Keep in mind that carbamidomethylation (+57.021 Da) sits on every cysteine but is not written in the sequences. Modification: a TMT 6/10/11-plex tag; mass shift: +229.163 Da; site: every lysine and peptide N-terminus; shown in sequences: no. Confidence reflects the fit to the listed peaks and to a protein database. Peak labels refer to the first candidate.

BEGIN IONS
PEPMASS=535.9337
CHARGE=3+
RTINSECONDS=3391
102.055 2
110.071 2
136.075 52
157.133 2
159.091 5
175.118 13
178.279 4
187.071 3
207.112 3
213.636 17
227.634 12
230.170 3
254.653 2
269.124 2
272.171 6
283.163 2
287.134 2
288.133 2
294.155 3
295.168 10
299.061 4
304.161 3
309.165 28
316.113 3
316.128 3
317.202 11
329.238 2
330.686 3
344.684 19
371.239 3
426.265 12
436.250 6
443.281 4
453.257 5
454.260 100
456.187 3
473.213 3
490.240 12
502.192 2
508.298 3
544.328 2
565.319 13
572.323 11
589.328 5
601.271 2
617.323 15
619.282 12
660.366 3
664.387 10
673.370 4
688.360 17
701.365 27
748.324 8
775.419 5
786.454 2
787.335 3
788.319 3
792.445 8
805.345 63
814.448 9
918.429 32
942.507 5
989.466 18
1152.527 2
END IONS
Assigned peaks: 175.118 is y1; 304.161 is y2; 490.240 is y3; 619.282 is y4; 748.324 is y5; 805.345 is y6; 918.429 is y7; 989.466 is y8; 1152.527 is y9; 317.202 is b1; 454.260 is b2; 227.634 is b2++; 617.323 is b3; 309.165 is b3++; 688.360 is b4; 344.684 is b4++; 287.134 is y2-NH3; 473.213 is y3-NH3; 601.271 is y4-H2O; 787.335 is y6-H2O; 788.319 is y6-NH3; 436.250 is b2-H2O; 426.265 is a2; 589.328 is a3; 660.366 is a4; 187.071 is int. GE; 288.133 is int. EW-CO; 316.113 is int. GEE; 316.128 is int. EW; 502.192 is int. GEEW; 102.055 is imm E; 110.071 is imm H; 136.075 is imm Y; 159.091 is imm W; 230.170 is intact tag
Putative peptide: SHYAIGEEWER (prob. 0.99)
Monoisotopic mass: 1604.7786 Da; Precursor mass error: +0.4 ppm; Intensity explained: 74%; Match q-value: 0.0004; Stretches of unproven order: none

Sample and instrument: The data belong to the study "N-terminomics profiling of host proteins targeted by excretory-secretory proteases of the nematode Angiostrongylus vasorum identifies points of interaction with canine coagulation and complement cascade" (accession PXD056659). Species in the dataset: Canis lupus familiaris and Angiostrongylus vasorum. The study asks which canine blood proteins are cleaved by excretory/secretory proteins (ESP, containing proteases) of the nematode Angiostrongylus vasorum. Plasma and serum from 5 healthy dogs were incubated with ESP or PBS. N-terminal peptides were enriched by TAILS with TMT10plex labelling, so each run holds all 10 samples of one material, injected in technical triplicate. Sample details: material: serum; health: healthy; tmt channels: Angiostrongylus vasorum ESP-treated and PBS control, 5 dogs each; extract: post-polymer N-terminal peptides (TAILS). Proteins were subjected to digestion with trypsin. The spectra come from Orbitrap Fusion Lumos, and fragmentation was by HCD.